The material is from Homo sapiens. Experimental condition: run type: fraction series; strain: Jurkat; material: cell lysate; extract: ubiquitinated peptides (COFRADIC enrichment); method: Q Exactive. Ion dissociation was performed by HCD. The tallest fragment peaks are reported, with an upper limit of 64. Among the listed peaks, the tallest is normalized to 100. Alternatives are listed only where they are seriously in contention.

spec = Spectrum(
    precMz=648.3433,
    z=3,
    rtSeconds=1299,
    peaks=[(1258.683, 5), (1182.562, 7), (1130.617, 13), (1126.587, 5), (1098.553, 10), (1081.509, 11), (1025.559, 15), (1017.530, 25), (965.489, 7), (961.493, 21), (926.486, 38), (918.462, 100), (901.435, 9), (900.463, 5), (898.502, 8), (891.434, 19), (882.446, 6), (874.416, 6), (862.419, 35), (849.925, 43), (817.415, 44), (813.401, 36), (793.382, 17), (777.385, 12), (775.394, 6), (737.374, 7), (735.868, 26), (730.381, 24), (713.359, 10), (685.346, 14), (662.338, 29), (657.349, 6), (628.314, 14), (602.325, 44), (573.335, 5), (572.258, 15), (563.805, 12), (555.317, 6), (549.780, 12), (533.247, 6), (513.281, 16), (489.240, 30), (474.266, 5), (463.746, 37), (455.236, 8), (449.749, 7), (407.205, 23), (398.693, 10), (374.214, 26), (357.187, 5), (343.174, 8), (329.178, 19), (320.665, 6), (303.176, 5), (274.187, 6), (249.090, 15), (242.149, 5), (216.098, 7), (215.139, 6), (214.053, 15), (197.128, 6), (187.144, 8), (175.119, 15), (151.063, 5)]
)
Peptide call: GRPM[+15.9949]NIQLVTSQIDAQR [0.99]
Formula: C80H139N27O27S
Calculated mass: 1942.0054 Da
Precursor mass error: +1.4 ppm
Backbone bonds with an ion: 12 of 16
Protein: THO complex subunit 4 (ALYREF, Q86V81)
Neutral mass: 1942.008 Da
Residues whose order the peaks leave open: G1-N5
Fragment annotation: y1 (175.119) | internal SQ (216.098) | internal IQ (242.149) | y2 (303.176) | internal SQI (329.178) | b6^2 (343.174) | y3-NH3 (357.187) | y3 (374.214) | b7-NH3^2 (398.693) | b7^2 (407.205) | b8-NH3^2 (455.236) | b8^2 (463.746) | y4 (489.240) | b9^2 (513.281) | b10^2 (563.805) | b5 (572.258) | y5 (602.325) | a6 (657.349) | b12-H2O^2 (662.338) | b6 (685.346) | y6-NH3 (713.359) | y6 (730.381) | b7 (813.401) | y7 (817.415) | y8-NH3 (901.435) | y8 (918.462) | b8 (926.486) | y9 (1017.530) | b9 (1025.559) | y10 (1130.617) | y11 (1258.683)